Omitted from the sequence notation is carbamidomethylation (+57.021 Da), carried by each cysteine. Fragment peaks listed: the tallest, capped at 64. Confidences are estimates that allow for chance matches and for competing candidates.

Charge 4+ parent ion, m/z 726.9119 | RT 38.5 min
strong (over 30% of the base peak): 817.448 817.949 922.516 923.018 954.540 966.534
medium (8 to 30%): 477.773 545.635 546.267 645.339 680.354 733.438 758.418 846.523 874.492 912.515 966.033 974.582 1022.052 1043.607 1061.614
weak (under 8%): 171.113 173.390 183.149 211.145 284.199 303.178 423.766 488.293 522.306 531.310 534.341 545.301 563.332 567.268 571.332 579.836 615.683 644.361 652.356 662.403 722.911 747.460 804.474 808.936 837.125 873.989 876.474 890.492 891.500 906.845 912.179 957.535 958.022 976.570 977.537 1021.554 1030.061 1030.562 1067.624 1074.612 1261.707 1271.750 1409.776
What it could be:
1. AVLIHQALQSPLPQFGHLPVLVNEQR, confident
Chemical formula: C133H214N38O35
Calculated mass: 2903.6134 Da
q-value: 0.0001
Protein match: Glutamate--tRNA ligase (gltX, A0A0D8FW12)
Residues: 207-232
Observed mass: 2903.618 Da
Ion assignments: 303.18 [y2], 546.27 [y4], 645.34 [y5], 758.42 [y6], 954.54 [y8], 477.77 [y8 2+], 1067.62 [y9], 1261.71 [y11], 817.45 [y14 2+], 545.30 [y14 3+], 873.99 [y15 2+], 922.52 [y16 2+], 966.03 [y17 2+], 644.36 [y17 3+], 1030.06 [y18 2+], 874.49 [y23 3+], 912.18 [y24 3+], 171.11 [b2], 284.20 [b3], 534.34 [b5], 662.40 [b6], 733.44 [b7], 846.52 [b8], 423.77 [b8 2+], 974.58 [b9], 1061.61 [b10], 531.31 [b10 2+], 579.84 [b11 2+], 1271.75 [b12], 808.94 [y14-NH3 2+], 1021.55 [y18-NH3 2+], 1043.61 [b10-H2O], 522.31 [b10-H2O 2+], 183.15 [PL-CO internal], 211.15 [PL internal], 567.27 [PQFGH internal], 680.35 [PQFGHL internal], 545.64 [y14 3+ isotope], 817.95 [y14 2+ isotope], 912.52 [y24 3+ isotope], 923.02 [y16 2+ isotope], 966.53 [y17 2+ isotope], 1022.05 [y18-NH3 2+ isotope], 1030.56 [y18 2+ isotope]

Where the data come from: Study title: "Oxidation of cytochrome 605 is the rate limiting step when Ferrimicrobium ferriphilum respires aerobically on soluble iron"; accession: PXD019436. The sample originates from Ferrimicrobium acidiphilum DSM 19497. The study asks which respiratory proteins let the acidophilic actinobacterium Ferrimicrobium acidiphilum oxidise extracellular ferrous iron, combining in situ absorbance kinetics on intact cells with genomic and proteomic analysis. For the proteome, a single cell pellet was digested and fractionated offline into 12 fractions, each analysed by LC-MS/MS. Sample conditions: run type: fraction series; strain: DSM 19497; material: cells; fraction: basic reverse phase fraction 06. The peptides come from proteins digested with trypsin. Precursors were fragmented using HCD; instrument: Orbitrap Fusion.